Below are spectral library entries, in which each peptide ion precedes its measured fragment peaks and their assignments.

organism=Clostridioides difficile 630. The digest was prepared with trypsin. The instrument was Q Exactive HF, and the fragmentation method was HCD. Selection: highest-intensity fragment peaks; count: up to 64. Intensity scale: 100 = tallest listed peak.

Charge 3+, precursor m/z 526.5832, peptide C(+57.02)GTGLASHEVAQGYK
102.055 9 immonium E
110.072 100 immonium H
116.017 10
127.051 36
129.103 79 y(1)-H2O
130.087 55 y(1)-NH3
133.043 84 a(1)
136.076 97 immonium Y
143.118 17 int(GL-CO)
145.044 12
147.113 100 y(1)
159.076 9 int(GT)
171.113 10 int(GL)
173.038 14
190.064 15 a(2)
198.088 8
204.135 10
211.451 45
218.060 43 b(2)
225.099 19 int(SH)
267.107 9 int(HE)
302.084 10
310.178 17 y(2)
319.108 16 b(3)
341.091 16
359.104 12
367.198 42 y(3)
369.683 9
378.687 10
448.188 10 b(9)-H2O²⁺
454.240 10
466.233 70 y(8)²⁺
472.788 18
478.235 11 y(4)-NH3
495.254 13 y(4)
496.178 16
509.752 18 y(9)²⁺
521.253 10
545.272 37 y(10)²⁺
565.268 11
566.294 63 y(5)
609.261 18
630.323 35 y(12)²⁺
665.371 68 y(6)
680.850 13 y(13)²⁺
700.365 9
709.358 11 y(14)²⁺
711.328 14
755.367 45
794.406 86 y(7)
869.500 10
870.524 11
871.524 77
872.517 15
873.523 41
897.386 9
931.461 13 y(8)
932.448 9
972.574 9
1018.499 17 y(9)
Certainty: secure, 99%

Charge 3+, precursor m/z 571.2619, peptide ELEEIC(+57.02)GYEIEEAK
102.056 35 a(1)
116.017 4
120.081 21
129.066 4
129.103 29 y(1)-H2O
130.086 14 y(1)-NH3
133.043 29 immonium C(cam)
136.076 100 immonium Y
145.061 4
147.113 20 y(1)
173.056 13
173.129 4
175.119 6
186.088 4
186.124 5
187.108 37
193.097 14
197.129 42
199.181 5
209.867 12
209.892 11
215.103 12
215.139 46 a(2)
218.059 5 int(C(+57.02)G)
218.151 28 y(2)
225.124 17 b(2)-H2O
241.082 18 int(EE-H2O)
243.134 27 b(2)
259.092 31 int(EE)
274.120 5 int(IC(+57.02))
294.148 4
305.975 4
326.171 5
329.184 16 y(3)-H2O
330.132 4 int(EEA)
347.193 14 y(3)
354.167 26 b(3)-H2O
372.178 16 b(3)
394.195 14
458.225 5 y(4)-H2O
467.228 13
476.236 23 y(4)
483.210 14 b(4)-H2O
501.222 17 b(4)
586.319 5
589.321 34 y(5)
598.265 4
640.407 24
641.402 6
673.365 12
700.351 11 y(6)-H2O
718.368 37 y(6)
727.310 12
749.392 5
787.386 28
813.381 5
824.470 4
843.455 10
856.340 10
862.464 5
881.436 8 y(7)
926.454 4
938.444 26 y(8)
969.434 4
Certainty: secure, 99%